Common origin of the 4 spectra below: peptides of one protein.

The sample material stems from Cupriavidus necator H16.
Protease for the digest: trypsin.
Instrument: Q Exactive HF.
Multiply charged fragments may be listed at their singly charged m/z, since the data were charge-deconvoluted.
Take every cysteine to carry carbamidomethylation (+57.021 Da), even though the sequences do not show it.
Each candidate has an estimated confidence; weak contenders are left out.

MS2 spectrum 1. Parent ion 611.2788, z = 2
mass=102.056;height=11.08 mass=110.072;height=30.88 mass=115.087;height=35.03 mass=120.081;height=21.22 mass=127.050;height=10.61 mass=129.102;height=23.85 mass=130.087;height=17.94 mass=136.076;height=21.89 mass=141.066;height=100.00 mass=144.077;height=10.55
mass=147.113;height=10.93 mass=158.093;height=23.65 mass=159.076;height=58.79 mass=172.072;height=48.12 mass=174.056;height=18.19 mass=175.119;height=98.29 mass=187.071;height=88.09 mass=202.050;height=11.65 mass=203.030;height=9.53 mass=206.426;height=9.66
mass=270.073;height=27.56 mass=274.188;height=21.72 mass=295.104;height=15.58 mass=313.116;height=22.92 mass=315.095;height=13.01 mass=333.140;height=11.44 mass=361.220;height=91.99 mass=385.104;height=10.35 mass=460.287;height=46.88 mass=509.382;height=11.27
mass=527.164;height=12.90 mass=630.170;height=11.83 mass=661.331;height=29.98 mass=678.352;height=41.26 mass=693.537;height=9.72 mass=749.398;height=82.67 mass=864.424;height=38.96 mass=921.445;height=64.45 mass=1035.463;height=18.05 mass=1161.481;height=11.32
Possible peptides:
1) ADNGDAW[+31.9898]VSVR (90%)
What each peak is:
mass=102.056;height=11.08[?] mass=110.072;height=30.88[?] mass=115.087;height=35.03[?] mass=120.081;height=21.22[?] mass=127.050;height=10.61[?] mass=129.102;height=23.85[?] mass=130.087;height=17.94[?] mass=136.076;height=21.89[?] mass=141.066;height=100.00[?] mass=144.077;height=10.55[NG-CO internal]
mass=147.113;height=10.93[?] mass=158.093;height=23.65[y1-NH3] mass=159.076;height=58.79[a2] mass=172.072;height=48.12[NG internal] mass=174.056;height=18.19[?] mass=175.119;height=98.29[y1] mass=187.071;height=88.09[b2] mass=202.050;height=11.65[?] mass=203.030;height=9.53[?] mass=206.426;height=9.66[?]
mass=270.073;height=27.56[?] mass=274.188;height=21.72[y2] mass=295.104;height=15.58[?] mass=313.116;height=22.92[?] mass=315.095;height=13.01[?] mass=333.140;height=11.44[?] mass=361.220;height=91.99[y3] mass=385.104;height=10.35[?] mass=460.287;height=46.88[y4] mass=509.382;height=11.27[?]
mass=527.164;height=12.90[?] mass=630.170;height=11.83[?] mass=661.331;height=29.98[y5-NH3] mass=678.352;height=41.26[y5] mass=693.537;height=9.72[?] mass=749.398;height=82.67[y6] mass=864.424;height=38.96[y7] mass=921.445;height=64.45[y8] mass=1035.463;height=18.05[?] mass=1161.481;height=11.32[?]

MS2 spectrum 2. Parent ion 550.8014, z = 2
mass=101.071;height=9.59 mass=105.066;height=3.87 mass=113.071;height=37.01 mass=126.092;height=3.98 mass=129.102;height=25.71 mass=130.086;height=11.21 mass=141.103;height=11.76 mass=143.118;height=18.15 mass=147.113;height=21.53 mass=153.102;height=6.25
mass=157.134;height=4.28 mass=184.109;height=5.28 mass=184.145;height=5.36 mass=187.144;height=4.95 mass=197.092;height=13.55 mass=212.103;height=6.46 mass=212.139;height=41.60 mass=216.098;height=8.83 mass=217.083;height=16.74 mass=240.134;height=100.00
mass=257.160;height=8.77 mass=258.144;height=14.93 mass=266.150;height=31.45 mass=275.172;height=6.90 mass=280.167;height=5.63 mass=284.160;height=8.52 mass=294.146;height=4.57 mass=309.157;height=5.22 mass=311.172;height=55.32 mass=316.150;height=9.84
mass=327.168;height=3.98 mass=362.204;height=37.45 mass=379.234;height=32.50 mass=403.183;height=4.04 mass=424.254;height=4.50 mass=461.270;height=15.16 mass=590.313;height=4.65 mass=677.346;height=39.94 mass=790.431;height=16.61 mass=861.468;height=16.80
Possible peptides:
1) [+26.0157]-VNALSEVSQK (85%)
What each peak is:
mass=101.071;height=9.59[imm. Q] mass=105.066;height=3.87[?] mass=113.071;height=37.01[?] mass=126.092;height=3.98[b1] mass=129.102;height=25.71[y1-H2O] mass=130.086;height=11.21[y1-NH3] mass=141.103;height=11.76[?] mass=143.118;height=18.15[?] mass=147.113;height=21.53[y1] mass=153.102;height=6.25[?]
mass=157.134;height=4.28[?] mass=184.109;height=5.28[?] mass=184.145;height=5.36[?] mass=187.144;height=4.95[?] mass=197.092;height=13.55[?] mass=212.103;height=6.46[?] mass=212.139;height=41.60[a2] mass=216.098;height=8.83[SQ internal] mass=217.083;height=16.74[SE internal] mass=240.134;height=100.00[b2]
mass=257.160;height=8.77[y2-H2O] mass=258.144;height=14.93[y2-NH3] mass=266.150;height=31.45[?] mass=275.172;height=6.90[y2] mass=280.167;height=5.63[?] mass=284.160;height=8.52[?] mass=294.146;height=4.57[b3-NH3] mass=309.157;height=5.22[?] mass=311.172;height=55.32[b3] mass=316.150;height=9.84[SEV internal]
mass=327.168;height=3.98[?] mass=362.204;height=37.45[y3] mass=379.234;height=32.50[?] mass=403.183;height=4.04[SEVS internal] mass=424.254;height=4.50[b4] mass=461.270;height=15.16[y4] mass=590.313;height=4.65[y5] mass=677.346;height=39.94[y6] mass=790.431;height=16.61[y7] mass=861.468;height=16.80[y8]

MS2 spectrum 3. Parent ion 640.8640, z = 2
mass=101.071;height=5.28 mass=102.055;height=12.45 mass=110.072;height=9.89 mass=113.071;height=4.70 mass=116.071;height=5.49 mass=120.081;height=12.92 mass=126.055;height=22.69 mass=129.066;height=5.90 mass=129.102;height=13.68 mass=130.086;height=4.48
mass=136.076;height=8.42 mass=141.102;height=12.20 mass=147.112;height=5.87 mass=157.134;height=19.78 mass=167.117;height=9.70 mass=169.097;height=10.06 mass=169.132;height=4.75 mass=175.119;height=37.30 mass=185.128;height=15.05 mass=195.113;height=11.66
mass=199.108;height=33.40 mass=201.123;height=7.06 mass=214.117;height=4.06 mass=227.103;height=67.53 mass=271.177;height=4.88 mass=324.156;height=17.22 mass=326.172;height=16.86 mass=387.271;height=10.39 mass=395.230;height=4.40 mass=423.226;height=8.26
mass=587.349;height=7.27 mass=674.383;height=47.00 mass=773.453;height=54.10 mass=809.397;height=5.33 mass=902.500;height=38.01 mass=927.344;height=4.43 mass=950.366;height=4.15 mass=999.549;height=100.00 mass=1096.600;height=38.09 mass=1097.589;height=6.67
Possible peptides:
1) LAPPQ[+0.9840]VSAEVLR (99%)
What each peak is:
mass=101.071;height=5.28[?] mass=102.055;height=12.45[imm. E] mass=110.072;height=9.89[?] mass=113.071;height=4.70[?] mass=116.071;height=5.49[?] mass=120.081;height=12.92[?] mass=126.055;height=22.69[?] mass=129.066;height=5.90[?] mass=129.102;height=13.68[?] mass=130.086;height=4.48[?]
mass=136.076;height=8.42[?] mass=141.102;height=12.20[AP-CO internal] mass=147.112;height=5.87[?] mass=157.134;height=19.78[a2] mass=167.117;height=9.70[b2-H2O] mass=169.097;height=10.06[AP internal] mass=169.132;height=4.75[?] mass=175.119;height=37.30[y1] mass=185.128;height=15.05[b2] mass=195.113;height=11.66[PP internal]
mass=199.108;height=33.40[PQ[+0.9840]-CO internal] mass=201.123;height=7.06[?] mass=214.117;height=4.06[?] mass=227.103;height=67.53[PQ[+0.9840] internal] mass=271.177;height=4.88[y2-NH3] mass=324.156;height=17.22[PPQ[+0.9840] internal] mass=326.172;height=16.86[PQ[+0.9840]V internal] mass=387.271;height=10.39[y3] mass=395.230;height=4.40[?] mass=423.226;height=8.26[PPQ[+0.9840]V internal]
mass=587.349;height=7.27[y5] mass=674.383;height=47.00[y6] mass=773.453;height=54.10[y7] mass=809.397;height=5.33[?] mass=902.500;height=38.01[y8] mass=927.344;height=4.43[?] mass=950.366;height=4.15[?] mass=999.549;height=100.00[y9] mass=1096.600;height=38.09[y10] mass=1097.589;height=6.67[?]

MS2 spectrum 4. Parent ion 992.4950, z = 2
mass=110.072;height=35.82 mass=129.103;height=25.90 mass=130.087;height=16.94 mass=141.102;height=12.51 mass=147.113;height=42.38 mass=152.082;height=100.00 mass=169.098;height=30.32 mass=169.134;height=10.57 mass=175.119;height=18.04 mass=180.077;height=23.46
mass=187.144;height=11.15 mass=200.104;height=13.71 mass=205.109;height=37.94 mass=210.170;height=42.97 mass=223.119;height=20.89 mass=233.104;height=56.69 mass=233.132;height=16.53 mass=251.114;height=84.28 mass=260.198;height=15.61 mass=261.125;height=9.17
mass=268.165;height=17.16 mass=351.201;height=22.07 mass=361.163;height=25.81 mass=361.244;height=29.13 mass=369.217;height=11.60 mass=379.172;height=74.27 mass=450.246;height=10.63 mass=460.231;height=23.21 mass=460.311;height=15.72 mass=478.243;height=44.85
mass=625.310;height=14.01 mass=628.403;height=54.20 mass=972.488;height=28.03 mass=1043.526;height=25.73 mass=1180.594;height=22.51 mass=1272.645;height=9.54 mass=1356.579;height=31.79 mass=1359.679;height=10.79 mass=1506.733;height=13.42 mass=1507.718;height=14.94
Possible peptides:
1) [+42.0106]-HAQVFSTADDNQPAVTIK (85%)
What each peak is:
mass=110.072;height=35.82[imm. H] mass=129.103;height=25.90[y1-H2O] mass=130.087;height=16.94[y1-NH3] mass=141.102;height=12.51[PA-CO internal] mass=147.113;height=42.38[y1] mass=152.082;height=100.00[a1] mass=169.098;height=30.32[PA internal] mass=169.134;height=10.57[?] mass=175.119;height=18.04[?] mass=180.077;height=23.46[b1]
mass=187.144;height=11.15[?] mass=200.104;height=13.71[AQ internal] mass=205.109;height=37.94[?] mass=210.170;height=42.97[?] mass=223.119;height=20.89[a2] mass=233.104;height=56.69[b2-H2O] mass=233.132;height=16.53[?] mass=251.114;height=84.28[b2] mass=260.198;height=15.61[y2] mass=261.125;height=9.17[?]
mass=268.165;height=17.16[PAV internal] mass=351.201;height=22.07[?] mass=361.163;height=25.81[b3-H2O] mass=361.244;height=29.13[y3] mass=369.217;height=11.60[PAVT internal] mass=379.172;height=74.27[b3] mass=450.246;height=10.63[a4] mass=460.231;height=23.21[b4-H2O] mass=460.311;height=15.72[y4] mass=478.243;height=44.85[b4]
mass=625.310;height=14.01[b5] mass=628.403;height=54.20[y6] mass=972.488;height=28.03[?] mass=1043.526;height=25.73[?] mass=1180.594;height=22.51[?] mass=1272.645;height=9.54[y12] mass=1356.579;height=31.79[b12] mass=1359.679;height=10.79[y13] mass=1506.733;height=13.42[y14] mass=1507.718;height=14.94[?]

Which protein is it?
Chaperone protein DnaK (dnaK, Q0K757).

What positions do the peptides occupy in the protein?
ADNGDAWVSVR (96-106), LAPPQVSAEVLR (110-121), HAQVFSTADDNQPAVTIK (423-440), VNALSEVSQK (589-598).

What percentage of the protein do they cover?
Together they cover 51 out of 650 residues (8%).